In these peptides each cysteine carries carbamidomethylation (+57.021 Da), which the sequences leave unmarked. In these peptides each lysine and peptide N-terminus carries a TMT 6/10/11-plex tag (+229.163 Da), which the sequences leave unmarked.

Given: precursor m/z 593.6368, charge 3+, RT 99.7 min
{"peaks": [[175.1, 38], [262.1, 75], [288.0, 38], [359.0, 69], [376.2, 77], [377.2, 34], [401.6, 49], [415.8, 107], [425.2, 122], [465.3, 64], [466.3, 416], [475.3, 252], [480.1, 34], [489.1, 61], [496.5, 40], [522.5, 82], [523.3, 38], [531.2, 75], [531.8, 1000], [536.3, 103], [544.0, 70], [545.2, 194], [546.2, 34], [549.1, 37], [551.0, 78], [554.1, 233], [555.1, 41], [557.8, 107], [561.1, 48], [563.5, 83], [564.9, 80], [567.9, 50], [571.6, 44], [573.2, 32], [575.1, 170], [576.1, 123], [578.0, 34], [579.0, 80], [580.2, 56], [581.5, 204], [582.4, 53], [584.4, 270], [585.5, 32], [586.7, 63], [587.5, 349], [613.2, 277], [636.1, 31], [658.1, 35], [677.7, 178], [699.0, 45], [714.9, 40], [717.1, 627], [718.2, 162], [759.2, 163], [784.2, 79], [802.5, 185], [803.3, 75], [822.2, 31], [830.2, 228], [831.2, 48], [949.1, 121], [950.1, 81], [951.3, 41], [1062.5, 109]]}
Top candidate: unknown
Observed mass: 1777.889 Da

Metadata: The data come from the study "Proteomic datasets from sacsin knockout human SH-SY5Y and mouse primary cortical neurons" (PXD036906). Sample source (organism): Mus musculus. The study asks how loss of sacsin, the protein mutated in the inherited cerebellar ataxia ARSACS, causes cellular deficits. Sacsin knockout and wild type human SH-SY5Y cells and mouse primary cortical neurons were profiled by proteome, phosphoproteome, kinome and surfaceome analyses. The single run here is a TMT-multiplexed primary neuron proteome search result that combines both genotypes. Peptides were generated by digestion with trypsin. Fragmentation technique: CID. Low-resolution MS/MS; allow 0.5 m/z on fragment masses.